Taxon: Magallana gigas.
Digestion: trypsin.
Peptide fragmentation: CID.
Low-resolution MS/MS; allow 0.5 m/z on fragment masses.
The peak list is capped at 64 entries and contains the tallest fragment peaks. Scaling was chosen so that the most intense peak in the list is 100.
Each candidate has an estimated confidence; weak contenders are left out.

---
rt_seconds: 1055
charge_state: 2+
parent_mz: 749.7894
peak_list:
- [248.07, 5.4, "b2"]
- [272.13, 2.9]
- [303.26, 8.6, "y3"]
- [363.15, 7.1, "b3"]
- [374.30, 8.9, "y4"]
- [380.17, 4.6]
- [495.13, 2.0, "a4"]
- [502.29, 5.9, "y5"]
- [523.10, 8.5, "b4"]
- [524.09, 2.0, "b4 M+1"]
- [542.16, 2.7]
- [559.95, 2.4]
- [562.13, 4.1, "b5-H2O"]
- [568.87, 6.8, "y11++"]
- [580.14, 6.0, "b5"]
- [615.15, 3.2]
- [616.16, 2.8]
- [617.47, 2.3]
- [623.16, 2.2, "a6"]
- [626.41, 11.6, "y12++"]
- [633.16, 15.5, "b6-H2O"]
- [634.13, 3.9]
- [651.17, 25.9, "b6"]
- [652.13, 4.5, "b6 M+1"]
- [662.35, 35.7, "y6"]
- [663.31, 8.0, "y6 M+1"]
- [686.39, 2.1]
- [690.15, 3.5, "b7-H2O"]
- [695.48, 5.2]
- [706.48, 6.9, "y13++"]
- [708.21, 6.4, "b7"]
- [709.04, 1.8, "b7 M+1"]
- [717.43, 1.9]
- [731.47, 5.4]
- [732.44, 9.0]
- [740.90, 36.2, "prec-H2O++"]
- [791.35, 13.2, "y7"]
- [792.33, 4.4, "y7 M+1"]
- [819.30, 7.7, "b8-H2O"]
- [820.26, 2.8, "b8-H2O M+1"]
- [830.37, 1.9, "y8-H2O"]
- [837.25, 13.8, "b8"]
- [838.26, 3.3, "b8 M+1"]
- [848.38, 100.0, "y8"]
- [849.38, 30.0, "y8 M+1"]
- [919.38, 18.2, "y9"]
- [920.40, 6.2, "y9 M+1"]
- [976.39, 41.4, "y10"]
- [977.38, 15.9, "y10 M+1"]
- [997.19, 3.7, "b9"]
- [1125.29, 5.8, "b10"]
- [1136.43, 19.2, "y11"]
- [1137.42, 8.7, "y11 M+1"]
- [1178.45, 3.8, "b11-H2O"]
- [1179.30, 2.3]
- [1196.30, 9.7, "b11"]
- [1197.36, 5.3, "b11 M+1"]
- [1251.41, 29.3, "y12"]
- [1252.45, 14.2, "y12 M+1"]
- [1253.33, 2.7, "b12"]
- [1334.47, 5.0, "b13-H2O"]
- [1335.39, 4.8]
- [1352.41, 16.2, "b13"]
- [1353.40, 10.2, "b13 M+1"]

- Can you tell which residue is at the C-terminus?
  Lysine (K)

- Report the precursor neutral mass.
  Mass (neutral) 1497.564 Da, computed as (m/z − 1.00728) × 2.

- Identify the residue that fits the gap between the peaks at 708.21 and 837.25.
  A gap of 129.04 fits glutamate (E), residue mass 129.04.

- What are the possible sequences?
  SC[Carbamidomethyl]DC[Carbamidomethyl]GAGEC[Carbamidomethyl]QAGVK
Posterior probability: 99%

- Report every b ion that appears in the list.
  b2, b3, b4, b5, b6, b7, b8, b9, b10, b11, b12 and b13.

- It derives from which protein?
  Alanine--glyoxylate aminotransferase 2, mitochondrial (A0A8W8K423), residues 228 to 241 (other genes whose proteins hold it: 3).

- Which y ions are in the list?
  y3, y4, y5, y6, y7, y8, y9, y10, y11, y12 and y13.

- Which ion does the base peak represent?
  m/z 848.38 is y8: the last 8 residues (GECQAGVK), charge 1+.